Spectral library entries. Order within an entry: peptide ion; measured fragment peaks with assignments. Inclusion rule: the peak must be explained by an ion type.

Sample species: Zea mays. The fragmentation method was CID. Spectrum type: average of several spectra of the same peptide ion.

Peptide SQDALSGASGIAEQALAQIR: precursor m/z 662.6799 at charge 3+
- 331.118 <18> b3+
- 487.290 <100> y4+
- 574.268 <20> a6+
- 600.374 <77> y5+
- 602.275 <38> b6+
- 671.405 <92> y6+
- 730.326 <23> b8+
- 784.415 <31> y16-NH3++
- 792.925 <21> y16++
- 799.468 <90> y7+
- 874.387 <21> b10+
- 928.497 <49> y8+
- 987.456 <22> b11+
- 999.546 <42> y9+
- 1256.679 <22> y12+
Reliability: very strong